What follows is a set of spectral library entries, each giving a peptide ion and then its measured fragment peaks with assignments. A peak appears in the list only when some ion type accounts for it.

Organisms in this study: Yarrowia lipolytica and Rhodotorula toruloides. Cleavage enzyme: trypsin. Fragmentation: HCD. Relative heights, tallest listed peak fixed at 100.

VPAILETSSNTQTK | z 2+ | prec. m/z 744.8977
#1 129.101; 2 "y1-H2O"
#2 141.101; 5 "int. PA-CO"
#3 147.112; 5 "y1"
#4 169.096; 21 "int. PA"
#5 169.133; 11 "a2"
#6 197.128; 19 "b2"
#7 227.175; 2 "int. IL"
#8 230.112; 3 "int. TQ"
#9 243.134; 3 "int. LE"
#10 248.160; 6 "y2"
#11 268.165; 36 "b3"
#12 282.180; 32 "int. PAI"
#13 353.254; 24 "a4"
#14 376.218; 3 "y3"
#15 381.249; 25 "b4"
#16 395.265; 17 "int. PAIL"
#17 466.339; 7 "a5"
#18 477.266; 4 "y4"
#19 494.334; 9 "b5"
#20 524.308; 9 "int. PAILE"
#21 591.309; 3 "y5"
#22 623.375; 8 "b6"
#23 625.350; 3 "int. PAILET"
#24 678.339; 11 "y6"
#25 686.359; 6 "y13-H2O^2"
#26 686.848; 5 "y13-NH3^2"
#27 695.364; 53 "y13^2"
#28 735.895; 11 "precursor-H2O^2"
#29 765.374; 21 "y7"
#30 848.405; 3 "y8-H2O"
#31 866.419; 47 "y8"
#32 977.452; 8 "y9-H2O"
#33 995.462; 68 "y9"
#34 1090.536; 7 "y10-H2O"
#35 1108.546; 100 "y10"
#36 1203.616; 2 "y11-H2O"
#37 1221.632; 29 "y11"
#38 1292.666; 31 "y12"
#39 1389.725; 6 "y13"
Reliability: near certain, 99%

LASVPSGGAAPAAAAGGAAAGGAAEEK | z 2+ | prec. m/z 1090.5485
#1 185.128; 7 "b2"
#2 242.114; 2 "int. PSG"
#3 254.149; 17 "b3-H2O"
#4 272.160; 13 "b3"
#5 276.155; 3 "y2"
#6 299.135; 3 "int. PSGG"
#7 343.233; 6 "a4"
#8 353.218; 12 "b4-H2O"
#9 370.172; 7 "int. PSGGA"
#10 371.227; 3 "b4"
#11 382.205; 2 "int. PAAAA"
#12 405.195; 2 "y3"
#13 441.209; 19 "int. PSGGAA"
#14 476.235; 4 "y4"
#15 604.291; 2 "y6"
#16 651.344; 3 "b8-H2O"
#17 661.316; 8 "y7"
#18 685.343; 2 "y17^2"
#19 720.859; 2 "y18^2"
#20 722.383; 6 "b9-H2O"
#21 732.352; 8 "y8"
#22 793.419; 10 "b10-H2O"
#23 803.387; 7 "y9"
#24 811.428; 7 "b10"
#25 874.416; 3 "y10"
#26 896.438; 4 "y23-H2O^2"
#27 905.439; 100 "y23^2"
#28 931.444; 5 "y11"
#29 954.973; 6 "y24^2"
#30 988.469; 16 "y12"
#31 1032.538; 2 "b13-H2O"
#32 1059.506; 16 "y13"
#33 1081.547; 4 "precursor-H2O^2"
#34 1130.544; 14 "y14"
#35 1201.576; 10 "y15"
#36 1272.615; 4 "y16"
#37 1369.669; 86 "y17"
#38 1440.704; 17 "y18"
#39 1511.739; 4 "y19"
#40 1568.769; 5 "y20"
#41 1625.779; 4 "y21"
#42 1712.812; 5 "y22"
#43 1809.866; 39 "y23"
Reliability: near certain, 99%